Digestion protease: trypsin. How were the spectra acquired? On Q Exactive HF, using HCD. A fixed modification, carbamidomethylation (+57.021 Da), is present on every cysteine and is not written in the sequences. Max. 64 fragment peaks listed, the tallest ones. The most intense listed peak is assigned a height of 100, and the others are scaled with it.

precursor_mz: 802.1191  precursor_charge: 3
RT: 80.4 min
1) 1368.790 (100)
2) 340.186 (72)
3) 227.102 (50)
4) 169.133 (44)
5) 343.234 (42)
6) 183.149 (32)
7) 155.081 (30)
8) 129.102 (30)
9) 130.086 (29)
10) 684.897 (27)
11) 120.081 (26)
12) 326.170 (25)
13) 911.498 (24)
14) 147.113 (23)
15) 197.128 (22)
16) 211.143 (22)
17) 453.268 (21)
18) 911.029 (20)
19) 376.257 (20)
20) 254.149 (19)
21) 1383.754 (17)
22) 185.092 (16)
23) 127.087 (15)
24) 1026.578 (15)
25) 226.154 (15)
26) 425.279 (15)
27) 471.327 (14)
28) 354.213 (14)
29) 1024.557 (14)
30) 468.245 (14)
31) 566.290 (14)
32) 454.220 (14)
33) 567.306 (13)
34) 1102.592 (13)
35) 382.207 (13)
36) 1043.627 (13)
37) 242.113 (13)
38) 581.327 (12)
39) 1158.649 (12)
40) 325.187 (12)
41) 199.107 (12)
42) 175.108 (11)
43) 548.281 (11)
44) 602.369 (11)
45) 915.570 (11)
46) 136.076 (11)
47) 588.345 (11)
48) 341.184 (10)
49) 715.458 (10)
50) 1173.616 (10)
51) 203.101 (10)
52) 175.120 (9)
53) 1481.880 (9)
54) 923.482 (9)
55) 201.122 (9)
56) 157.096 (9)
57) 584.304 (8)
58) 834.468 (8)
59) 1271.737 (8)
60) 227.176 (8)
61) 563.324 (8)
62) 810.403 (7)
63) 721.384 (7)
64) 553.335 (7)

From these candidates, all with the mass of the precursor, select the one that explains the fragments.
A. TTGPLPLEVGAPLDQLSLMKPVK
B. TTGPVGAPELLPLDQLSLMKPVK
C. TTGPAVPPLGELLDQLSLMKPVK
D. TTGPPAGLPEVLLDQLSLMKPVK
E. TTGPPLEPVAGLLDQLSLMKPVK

TTGPVGAPELLPLDQLSLMKPVK, choice B.

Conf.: near certain
Marked peaks:
129.102: y1-H2O
130.086: y1-NH3
147.113: y1
175.108: a2
185.092: b2-H2O
203.101: b2
242.113: b3-H2O
254.149: int(GPV)
325.187: int(PVGA)
326.170: int(PLD)
340.186: int(PEL)
343.234: y3
453.268: int(PELL)
471.327: y4
566.290: b7-H2O
584.304: b7
602.369: y5
684.897: y12^2+
715.458: y6
810.403: b9
911.029: y16^2+
915.570: y8
923.482: b10
1043.627: y9
1158.649: y10
1271.737: y11
1368.790: y12
1481.880: y13